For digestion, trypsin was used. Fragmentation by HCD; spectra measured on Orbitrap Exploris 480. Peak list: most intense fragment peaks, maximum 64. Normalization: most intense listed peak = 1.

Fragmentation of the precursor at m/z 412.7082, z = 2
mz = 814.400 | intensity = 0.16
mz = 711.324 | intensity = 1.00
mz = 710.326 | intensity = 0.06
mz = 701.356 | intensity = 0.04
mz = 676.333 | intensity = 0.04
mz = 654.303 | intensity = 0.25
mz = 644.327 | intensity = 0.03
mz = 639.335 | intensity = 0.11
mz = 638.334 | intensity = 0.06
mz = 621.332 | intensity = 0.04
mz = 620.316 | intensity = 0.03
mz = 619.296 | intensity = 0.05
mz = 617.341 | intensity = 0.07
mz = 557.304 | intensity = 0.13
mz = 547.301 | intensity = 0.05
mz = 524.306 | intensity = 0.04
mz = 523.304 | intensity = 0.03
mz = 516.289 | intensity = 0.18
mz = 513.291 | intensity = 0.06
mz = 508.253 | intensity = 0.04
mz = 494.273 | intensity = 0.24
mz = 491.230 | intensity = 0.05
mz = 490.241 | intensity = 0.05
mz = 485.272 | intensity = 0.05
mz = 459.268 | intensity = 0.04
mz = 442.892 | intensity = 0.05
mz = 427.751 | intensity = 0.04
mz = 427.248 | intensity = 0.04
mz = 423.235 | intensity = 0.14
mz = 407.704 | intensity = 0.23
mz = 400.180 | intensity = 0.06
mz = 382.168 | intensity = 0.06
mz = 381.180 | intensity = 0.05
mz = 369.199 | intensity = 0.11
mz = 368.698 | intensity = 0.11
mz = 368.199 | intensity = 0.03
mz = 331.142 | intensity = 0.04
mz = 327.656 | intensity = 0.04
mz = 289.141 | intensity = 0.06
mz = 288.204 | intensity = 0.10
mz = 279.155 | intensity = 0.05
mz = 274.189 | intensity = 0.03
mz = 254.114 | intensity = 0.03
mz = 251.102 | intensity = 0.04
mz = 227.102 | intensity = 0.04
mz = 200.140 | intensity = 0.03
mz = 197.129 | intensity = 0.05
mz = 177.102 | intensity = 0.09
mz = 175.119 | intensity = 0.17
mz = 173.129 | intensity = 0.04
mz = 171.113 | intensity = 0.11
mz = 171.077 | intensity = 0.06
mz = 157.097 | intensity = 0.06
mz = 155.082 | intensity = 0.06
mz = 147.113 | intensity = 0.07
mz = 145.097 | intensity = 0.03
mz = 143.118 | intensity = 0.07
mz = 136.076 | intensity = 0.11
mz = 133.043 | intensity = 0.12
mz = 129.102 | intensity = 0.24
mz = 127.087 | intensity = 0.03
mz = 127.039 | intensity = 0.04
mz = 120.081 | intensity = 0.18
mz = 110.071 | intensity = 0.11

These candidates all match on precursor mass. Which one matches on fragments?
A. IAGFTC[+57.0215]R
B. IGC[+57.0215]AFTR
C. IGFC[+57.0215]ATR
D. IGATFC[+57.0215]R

Pick B, IGC[+57.0215]AFTR. Compare the matched b and y ions: 2 for A, 8 for B, 5 for C and 5 for D.

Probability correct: 99%
Assigned peaks: 120.081 (F immonium), 133.043 (C(cam) immonium), 143.118 (a2), 171.113 (b2), 175.119 (y1), 327.656 (y5++), 331.142 (b3), 423.235 (y3), 494.273 (y4), 654.303 (y5), 711.324 (y6)